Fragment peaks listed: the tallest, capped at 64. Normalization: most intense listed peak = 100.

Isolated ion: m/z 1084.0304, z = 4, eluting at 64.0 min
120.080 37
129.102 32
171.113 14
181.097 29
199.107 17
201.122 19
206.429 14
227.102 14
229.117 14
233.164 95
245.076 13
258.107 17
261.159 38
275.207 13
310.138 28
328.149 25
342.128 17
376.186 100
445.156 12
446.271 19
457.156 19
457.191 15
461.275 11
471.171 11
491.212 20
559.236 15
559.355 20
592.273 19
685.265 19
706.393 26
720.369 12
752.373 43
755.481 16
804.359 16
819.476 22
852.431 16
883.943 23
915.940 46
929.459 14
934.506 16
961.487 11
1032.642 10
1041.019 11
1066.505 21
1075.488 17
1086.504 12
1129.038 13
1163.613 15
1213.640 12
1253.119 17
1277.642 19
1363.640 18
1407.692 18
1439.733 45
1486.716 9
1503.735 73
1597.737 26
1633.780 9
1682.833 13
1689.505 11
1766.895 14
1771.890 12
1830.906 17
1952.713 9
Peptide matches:
  IFDIDEAEEGVKDLKIESDVQEPTEPEDDLDIM(ox)LGNKK, 0.90
Chemical formula: C186H298N44O72S
Mass error: +4.5 ppm
Intensity explained: 73%
Bond coverage: 11 of 37
Neutral mass: 4332.092 Da
Residues the ladder does not order: I1-F2, I4-E22, P23-E25, P26-E27, D28-L30, G35-N36
Assignments: 120.080 = imm(F); 129.102 = y1-H2O+; 171.113 = internal-LG; 181.097 = internal-PT-H2O; 199.107 = internal-PT; 201.122 = internal-DI-CO; 227.102 = internal-EP; 229.117 = internal-DI; 233.164 = a2+; 245.076 = internal-DE; 258.107 = internal-QE; 261.159 = b2+; 275.207 = y2+; 310.138 = internal-EPT-H2O; 328.149 = internal-EPT; 342.128 = internal-PED; 376.186 = b3+; 445.156 = internal-DEAE; 446.271 = y4+; 457.156 = internal-PEDD; 457.191 = internal-EPTE; 471.171 = internal-EPED; 491.212 = internal-FDID; 559.355 = y5+; 685.265 = internal-PEDDLD; 706.393 = y6+; 720.369 = y13-CH4SO++; 752.373 = y13++; 755.481 = y7-CH4SO+; 819.476 = y7+; 883.943 = y16-CH4SO++; 915.940 = y16++; 934.506 = y8+; 1213.640 = y11-CH4SO+; 1277.642 = y11+; 1439.733 = y13-CH4SO+; 1486.716 = y13-NH3+; 1503.735 = y13+

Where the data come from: This one is from Homo sapiens. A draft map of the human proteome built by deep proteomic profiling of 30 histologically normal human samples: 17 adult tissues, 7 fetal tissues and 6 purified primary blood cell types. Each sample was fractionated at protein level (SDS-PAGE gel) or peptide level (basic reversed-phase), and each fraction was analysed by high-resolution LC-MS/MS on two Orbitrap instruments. Sample details: clinical group: histologically normal; time: fetal; material: ovary; extract: basic reversed-phase peptide fractionation; method: basic reversed-phase fractionation, LTQ Orbitrap Elite; fraction: 06. Digested with trypsin. Fragmentation | HCD.